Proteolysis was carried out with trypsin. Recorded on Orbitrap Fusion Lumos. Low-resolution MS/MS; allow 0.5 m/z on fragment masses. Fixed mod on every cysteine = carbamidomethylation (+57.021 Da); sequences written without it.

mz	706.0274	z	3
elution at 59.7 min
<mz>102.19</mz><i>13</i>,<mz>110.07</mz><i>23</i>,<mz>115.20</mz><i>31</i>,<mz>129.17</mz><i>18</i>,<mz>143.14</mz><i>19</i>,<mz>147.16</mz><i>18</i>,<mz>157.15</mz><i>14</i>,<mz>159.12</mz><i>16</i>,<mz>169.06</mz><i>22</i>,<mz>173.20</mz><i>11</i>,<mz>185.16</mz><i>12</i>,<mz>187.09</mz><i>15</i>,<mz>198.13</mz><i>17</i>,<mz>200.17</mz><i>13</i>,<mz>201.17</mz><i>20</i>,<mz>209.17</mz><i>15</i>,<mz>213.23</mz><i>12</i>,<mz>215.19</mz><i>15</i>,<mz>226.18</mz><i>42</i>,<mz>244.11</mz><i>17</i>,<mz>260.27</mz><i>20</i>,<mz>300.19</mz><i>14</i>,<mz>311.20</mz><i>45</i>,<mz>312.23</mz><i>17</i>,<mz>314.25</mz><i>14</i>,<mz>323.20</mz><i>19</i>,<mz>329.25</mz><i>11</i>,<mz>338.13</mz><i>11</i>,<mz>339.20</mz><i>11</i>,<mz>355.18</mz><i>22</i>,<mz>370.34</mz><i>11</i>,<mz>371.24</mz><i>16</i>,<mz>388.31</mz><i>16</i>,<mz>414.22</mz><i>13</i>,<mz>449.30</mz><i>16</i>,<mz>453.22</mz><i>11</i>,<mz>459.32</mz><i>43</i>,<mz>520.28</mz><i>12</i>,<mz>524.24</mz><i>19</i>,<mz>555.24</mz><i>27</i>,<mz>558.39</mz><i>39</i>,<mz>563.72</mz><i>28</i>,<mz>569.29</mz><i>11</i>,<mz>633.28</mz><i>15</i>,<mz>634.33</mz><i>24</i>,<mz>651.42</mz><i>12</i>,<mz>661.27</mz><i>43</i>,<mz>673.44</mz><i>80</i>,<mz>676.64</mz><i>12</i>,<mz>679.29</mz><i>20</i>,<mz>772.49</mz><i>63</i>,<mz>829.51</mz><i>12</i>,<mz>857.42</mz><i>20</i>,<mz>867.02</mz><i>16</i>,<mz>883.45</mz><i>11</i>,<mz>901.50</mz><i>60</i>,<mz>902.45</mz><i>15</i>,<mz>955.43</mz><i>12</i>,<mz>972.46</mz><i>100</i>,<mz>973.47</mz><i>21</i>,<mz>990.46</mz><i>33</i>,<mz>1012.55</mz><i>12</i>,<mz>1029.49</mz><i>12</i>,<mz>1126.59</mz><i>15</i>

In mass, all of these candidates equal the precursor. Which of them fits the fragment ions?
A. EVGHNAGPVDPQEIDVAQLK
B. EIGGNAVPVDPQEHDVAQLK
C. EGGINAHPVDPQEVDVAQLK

Answer: C
Matching b and y ions: 7 for A, 8 for B and 16 for C.

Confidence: very strong
Annotated peaks:
110.07,imm. H
129.17,y_1-H2O
147.16,y_1
159.12,a_2
169.06,b_2-H2O
187.09,b_2
226.18,b_3-H2O
244.11,b_3
260.27,y_2
329.25,a_4
339.20,b_4-H2O
371.24,y_3-NH3
388.31,y_3
453.22,b_5-H2O
459.32,y_4
524.24,b_6-H2O
558.39,y_5
563.72,y_10++
661.27,b_7-H2O
673.44,y_6
679.29,b_7
772.49,y_7
829.51,b_16++
857.42,b_9-H2O
901.50,y_8
902.45,y_8 isotope
972.46,b_10-H2O
973.47,b_10-H2O isotope
990.46,b_10
1012.55,y_9-NH3
1029.49,y_9
1126.59,y_10